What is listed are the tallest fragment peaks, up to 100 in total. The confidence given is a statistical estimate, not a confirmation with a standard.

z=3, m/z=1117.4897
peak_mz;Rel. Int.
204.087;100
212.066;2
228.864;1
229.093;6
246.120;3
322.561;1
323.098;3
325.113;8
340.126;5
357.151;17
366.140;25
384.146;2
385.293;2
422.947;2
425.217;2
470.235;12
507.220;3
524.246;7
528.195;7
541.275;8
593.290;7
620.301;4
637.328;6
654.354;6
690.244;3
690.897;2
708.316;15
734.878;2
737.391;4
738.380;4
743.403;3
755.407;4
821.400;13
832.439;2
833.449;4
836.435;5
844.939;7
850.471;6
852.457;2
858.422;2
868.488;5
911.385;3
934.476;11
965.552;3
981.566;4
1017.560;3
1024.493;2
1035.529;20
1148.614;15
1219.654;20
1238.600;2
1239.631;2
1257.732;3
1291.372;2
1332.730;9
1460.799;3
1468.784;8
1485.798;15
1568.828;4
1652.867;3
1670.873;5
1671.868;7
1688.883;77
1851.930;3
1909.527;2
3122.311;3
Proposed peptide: NNQLALTLIDTN[Glycan:HexNAc2Hex9]R, probability 90%
Molecular formula: C132H224N22O77
Calculated mass: 3349.4289 Da
Error: +5.5 ppm
Matched intensity: 61%
Bond coverage: 8 of 12
Protein: Receptor tyrosine-protein kinase erbB-2 (ERBB2, P04626)
Protein positions: 176-188
Taxon: Homo sapiens
Observed mass: 3349.447 Da
What each peak is: HexNAc oxonium (204.087), Y1 (1688.883), HexHexNAc oxonium (366.140), b3 (357.151), Y0 (1485.798), b4 (470.235), b5 (541.275), Hex2HexNAc oxonium (528.195), b5-NH3 (524.246), Y1^2 (844.939), b8-H2O (850.471), b6 (654.354), b2 (229.093), b6-NH3 (637.328), b3-NH3 (340.126), b8 (868.488), b7-NH3 (738.380), b9 (981.566), b7-H2O (737.391), b7 (755.407), Y0^2 (743.403), y11 (1257.732), b2-NH3 (212.066), y7 (832.439)

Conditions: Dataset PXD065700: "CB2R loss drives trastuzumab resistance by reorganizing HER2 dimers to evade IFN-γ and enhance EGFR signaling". Biological source: Homo sapiens. The proteins underwent trypsin digestion. MS instrument: Q Exactive | fragmentation: HCD.